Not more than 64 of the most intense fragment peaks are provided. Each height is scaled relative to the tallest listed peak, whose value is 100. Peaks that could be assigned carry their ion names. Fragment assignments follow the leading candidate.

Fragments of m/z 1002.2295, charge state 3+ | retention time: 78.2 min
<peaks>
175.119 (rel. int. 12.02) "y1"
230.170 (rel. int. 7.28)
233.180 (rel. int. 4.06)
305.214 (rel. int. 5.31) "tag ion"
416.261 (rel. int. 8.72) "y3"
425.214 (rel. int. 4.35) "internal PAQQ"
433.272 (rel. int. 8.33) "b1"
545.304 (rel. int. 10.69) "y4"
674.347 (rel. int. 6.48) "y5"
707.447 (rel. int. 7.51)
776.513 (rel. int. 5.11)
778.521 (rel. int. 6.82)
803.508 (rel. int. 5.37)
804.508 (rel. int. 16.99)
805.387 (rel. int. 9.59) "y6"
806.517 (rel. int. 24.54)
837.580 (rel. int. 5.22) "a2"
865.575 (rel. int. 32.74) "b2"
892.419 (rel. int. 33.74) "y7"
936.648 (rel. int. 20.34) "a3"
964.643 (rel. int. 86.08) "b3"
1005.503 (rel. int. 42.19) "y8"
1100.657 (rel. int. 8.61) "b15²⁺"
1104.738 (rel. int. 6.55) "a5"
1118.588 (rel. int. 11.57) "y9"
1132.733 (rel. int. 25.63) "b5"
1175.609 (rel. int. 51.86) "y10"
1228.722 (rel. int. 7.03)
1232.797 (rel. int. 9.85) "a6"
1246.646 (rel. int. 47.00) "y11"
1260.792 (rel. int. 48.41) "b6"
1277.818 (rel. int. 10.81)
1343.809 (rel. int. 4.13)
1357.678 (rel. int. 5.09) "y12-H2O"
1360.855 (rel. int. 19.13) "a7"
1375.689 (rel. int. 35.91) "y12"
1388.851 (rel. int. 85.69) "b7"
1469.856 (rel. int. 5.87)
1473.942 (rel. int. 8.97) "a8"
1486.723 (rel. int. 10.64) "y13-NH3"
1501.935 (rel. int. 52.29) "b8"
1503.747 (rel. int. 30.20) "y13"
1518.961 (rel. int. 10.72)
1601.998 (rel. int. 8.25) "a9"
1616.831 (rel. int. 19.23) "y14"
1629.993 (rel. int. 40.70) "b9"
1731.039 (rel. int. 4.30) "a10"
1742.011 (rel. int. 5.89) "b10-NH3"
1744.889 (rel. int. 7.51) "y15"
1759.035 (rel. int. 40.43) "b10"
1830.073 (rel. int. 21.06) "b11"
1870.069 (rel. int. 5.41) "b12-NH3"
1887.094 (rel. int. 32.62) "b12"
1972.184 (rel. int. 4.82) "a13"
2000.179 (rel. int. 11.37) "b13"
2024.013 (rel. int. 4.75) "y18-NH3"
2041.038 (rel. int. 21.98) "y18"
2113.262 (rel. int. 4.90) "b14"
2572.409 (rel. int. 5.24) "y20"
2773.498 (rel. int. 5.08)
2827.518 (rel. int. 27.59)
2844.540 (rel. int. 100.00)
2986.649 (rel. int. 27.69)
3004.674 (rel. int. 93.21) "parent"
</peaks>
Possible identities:
#1 [+304.2071]-QK[+304.2071]VPAQQLQEAGILSMEELQR: 0.99
Calculated mass: 3003.6672 Da; Mass error: -0.2 ppm; Intensity explained: 80%; Bonds covered: 18 of 20; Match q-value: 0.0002

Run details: The sample derives from Rattus norvegicus. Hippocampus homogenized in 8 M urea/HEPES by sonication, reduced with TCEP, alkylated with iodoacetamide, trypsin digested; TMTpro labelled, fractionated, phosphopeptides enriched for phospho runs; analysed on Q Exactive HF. Sample conditions: material: hippocampus; time: aged (70 weeks old at start); tmt mix: ethanol gavage and water gavage rats; fraction: 4. Enzyme used for proteolysis: trypsin. Instrument used: Q Exactive HF.